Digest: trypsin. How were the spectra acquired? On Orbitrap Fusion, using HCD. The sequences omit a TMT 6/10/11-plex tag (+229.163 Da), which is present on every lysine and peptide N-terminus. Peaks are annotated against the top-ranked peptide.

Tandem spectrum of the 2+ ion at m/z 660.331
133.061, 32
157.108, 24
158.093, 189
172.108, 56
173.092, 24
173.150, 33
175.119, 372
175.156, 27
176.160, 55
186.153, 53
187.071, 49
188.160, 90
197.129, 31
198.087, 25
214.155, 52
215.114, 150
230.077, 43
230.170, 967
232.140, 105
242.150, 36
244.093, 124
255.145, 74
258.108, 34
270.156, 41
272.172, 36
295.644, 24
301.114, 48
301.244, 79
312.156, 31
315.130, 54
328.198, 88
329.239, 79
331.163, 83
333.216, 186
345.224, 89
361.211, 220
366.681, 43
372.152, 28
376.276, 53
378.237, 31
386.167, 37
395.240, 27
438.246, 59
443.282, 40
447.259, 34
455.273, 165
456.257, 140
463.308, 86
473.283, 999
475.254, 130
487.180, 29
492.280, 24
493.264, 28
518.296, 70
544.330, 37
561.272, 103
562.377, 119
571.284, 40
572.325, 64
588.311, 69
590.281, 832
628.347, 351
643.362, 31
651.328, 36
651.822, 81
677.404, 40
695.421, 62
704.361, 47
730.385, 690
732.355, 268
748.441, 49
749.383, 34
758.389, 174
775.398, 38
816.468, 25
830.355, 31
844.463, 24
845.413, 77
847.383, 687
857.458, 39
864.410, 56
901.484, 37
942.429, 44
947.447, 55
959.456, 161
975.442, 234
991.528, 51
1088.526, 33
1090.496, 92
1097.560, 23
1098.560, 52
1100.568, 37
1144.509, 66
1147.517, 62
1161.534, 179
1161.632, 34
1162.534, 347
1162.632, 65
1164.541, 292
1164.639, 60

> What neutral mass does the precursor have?
1318.647 Da, i.e. (m/z − 1.00728) × 2.

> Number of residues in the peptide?
The peptide has 10 residues.

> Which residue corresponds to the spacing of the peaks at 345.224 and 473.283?
Peak-to-peak difference 128.059; matches glutamine (Q), residue mass 128.059.

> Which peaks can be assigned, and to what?
y1 +R (175.119), y2 +G (232.140), y3 +L (345.224), y4 +Q (473.283), y5 +D (588.311), y7 +AA (730.385), y8 +D (845.413), y9 +N (959.456), b1 +M (361.211), b2 +N (475.254), b3 +D (590.281), b5 +AA (732.355), b6 +D (847.383), b7 +Q (975.442), b8 +L (1088.526), y1-18 (157.108), y1-17 (158.093), y2-17 (215.114), y3-17 (328.198), y4-18 (455.273), y4-17 (456.257), y5-17 (571.284), y9-17 (942.429), b6-17 (830.355), a1 (333.216), a2 (447.259), a5 (704.361), a7 (947.447), precursor-18^2 (651.328), precursor-17^2 (651.822), internal DA (187.071), internal QL-28 (214.155), internal ND (230.077), internal QL (242.150), internal DQ (244.093), internal DAA (258.108), internal NDA (301.114), internal ADQ (315.130), internal NDAA (372.152), internal AADQ (386.167), cleaved tag (230.170)

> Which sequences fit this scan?
MNDAADQLGR
Reliability: 0.99
Runners-up: n/a
Looks chimeric with: VNEADVSK [z=2] - y1 (376.276), b2 (443.282), y2 (463.308), y3 (562.377), b3 (572.325), b4 (643.362), y4 (677.404), y5 (748.441), b5 (758.389), b6 (857.458), y7 (991.528)